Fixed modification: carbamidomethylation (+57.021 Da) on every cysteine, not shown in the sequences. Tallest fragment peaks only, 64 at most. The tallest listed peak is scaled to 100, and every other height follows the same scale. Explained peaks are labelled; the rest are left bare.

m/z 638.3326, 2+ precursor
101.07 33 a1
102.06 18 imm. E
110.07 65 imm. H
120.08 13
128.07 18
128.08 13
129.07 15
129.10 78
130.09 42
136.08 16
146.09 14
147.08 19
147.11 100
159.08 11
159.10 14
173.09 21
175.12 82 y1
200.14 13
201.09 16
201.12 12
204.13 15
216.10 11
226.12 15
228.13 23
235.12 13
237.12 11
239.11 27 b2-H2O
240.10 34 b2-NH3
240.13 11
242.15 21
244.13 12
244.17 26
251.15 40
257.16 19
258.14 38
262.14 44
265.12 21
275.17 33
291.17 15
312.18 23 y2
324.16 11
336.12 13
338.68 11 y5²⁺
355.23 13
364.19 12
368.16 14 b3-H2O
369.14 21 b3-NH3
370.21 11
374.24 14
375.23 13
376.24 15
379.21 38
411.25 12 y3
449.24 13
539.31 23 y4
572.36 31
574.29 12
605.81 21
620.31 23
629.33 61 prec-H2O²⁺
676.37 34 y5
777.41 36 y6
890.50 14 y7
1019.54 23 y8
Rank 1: QQELTHQVHR
Confidence in the match: 99%
Modified residues: none | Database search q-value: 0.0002 | Organism: Caenorhabditis elegans | Stretches of unproven order: none

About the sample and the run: Organisms in this study: Caenorhabditis elegans and Homo sapiens. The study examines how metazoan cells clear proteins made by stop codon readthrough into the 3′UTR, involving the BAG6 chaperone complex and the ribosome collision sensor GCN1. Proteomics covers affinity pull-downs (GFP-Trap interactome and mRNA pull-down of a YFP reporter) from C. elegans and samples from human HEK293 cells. Proteins were digested with trypsin. Measured on Q Exactive HF (HCD).